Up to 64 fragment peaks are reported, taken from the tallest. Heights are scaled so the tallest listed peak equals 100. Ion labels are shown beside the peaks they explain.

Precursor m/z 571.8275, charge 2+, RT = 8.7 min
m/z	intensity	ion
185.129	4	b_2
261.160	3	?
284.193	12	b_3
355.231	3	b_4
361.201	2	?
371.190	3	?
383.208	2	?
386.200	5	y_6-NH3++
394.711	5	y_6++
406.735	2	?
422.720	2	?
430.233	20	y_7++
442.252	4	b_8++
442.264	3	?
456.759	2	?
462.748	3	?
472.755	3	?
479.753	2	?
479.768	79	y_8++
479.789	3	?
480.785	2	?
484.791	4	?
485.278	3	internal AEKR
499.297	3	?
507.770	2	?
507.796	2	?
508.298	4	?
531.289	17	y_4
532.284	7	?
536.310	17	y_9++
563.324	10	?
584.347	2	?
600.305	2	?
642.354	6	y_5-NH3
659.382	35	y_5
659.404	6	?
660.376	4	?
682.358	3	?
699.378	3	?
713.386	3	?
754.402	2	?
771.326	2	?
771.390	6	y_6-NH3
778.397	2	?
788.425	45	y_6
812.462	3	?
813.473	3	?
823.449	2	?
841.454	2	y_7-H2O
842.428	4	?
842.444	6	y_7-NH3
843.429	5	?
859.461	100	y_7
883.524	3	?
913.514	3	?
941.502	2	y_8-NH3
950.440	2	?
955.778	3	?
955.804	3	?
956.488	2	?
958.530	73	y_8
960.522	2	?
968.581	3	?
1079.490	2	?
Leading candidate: AIVAEKRDLQ, 0.99
Elemental formula: C49H87N15O16
Precursor mass error: -4.4 ppm
Source protein: Leucine-rich PPR motif-containing protein, mitochondrial (Lrpprc, Q6PB66)
Organism: Mus musculus
Order not fixed by the main ion series: R7-D8, L9-Q10

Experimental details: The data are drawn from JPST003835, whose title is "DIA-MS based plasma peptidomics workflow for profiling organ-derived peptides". Sample: Mus musculus. Sample details: material: kidney; extract: endogenous peptide extract. Digestion enzyme: none used. Measured on timsTOF HT.